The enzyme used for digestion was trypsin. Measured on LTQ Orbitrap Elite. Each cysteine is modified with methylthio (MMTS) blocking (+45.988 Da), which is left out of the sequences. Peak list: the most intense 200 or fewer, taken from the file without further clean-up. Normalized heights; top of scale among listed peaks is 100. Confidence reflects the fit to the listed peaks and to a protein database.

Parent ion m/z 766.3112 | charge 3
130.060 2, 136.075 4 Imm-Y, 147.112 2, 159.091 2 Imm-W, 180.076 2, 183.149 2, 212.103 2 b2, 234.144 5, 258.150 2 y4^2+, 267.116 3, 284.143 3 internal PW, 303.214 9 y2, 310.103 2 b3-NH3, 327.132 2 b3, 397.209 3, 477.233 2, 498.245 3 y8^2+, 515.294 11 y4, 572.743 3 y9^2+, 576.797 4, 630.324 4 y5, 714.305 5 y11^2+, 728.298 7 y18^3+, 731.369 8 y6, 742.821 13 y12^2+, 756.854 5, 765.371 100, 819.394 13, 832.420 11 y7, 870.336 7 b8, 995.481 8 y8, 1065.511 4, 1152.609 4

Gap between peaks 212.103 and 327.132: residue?
The residue matching the gap of 115.029 is aspartate (D), residue mass 115.027.

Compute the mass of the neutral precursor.
Taking the proton mass 1.00728 off the m/z and then multiplying by 3 gives 2295.912 Da.

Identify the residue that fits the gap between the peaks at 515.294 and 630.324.
Gap: 115.030 | Match: aspartate (D) | Residue mass: 115.027

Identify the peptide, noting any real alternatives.
1. NPDNDEQGPWCYTTDPDKR (confident, 99%)